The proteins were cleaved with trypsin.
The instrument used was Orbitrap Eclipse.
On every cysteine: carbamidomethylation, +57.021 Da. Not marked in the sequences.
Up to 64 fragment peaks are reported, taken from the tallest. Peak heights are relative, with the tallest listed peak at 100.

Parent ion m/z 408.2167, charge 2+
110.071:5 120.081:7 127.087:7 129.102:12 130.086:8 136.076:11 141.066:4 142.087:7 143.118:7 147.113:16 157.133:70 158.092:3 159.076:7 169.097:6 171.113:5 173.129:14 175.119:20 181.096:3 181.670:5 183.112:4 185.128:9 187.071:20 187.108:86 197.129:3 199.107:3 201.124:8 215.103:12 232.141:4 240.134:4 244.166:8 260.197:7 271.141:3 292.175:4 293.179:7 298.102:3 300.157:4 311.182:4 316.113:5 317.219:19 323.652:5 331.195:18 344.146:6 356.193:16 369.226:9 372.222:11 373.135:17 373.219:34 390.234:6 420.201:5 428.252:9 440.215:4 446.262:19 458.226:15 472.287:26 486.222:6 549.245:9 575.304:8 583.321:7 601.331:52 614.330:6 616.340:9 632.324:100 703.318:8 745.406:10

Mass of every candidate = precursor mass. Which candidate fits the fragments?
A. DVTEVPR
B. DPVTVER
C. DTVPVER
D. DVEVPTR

D
b and y ions matched to peaks: 3 for A, 1 for B, 1 for C and 6 for D.

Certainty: 0.90
Annotated peaks:
ion	m/z
y1-NH3	158.092
y1	175.119
a2	187.108
b2	215.103
b3	344.146
y3-NH3	356.193
y3	373.219
y4	472.287
y5-H2O	583.321
y5	601.331
Probable co-eluting peptide: ALGEEGIK (2+), giving y1 147.113, b2 185.128, y2 260.197, y3 317.219, y4 446.262, y5 575.304, y6 632.324, y7 745.406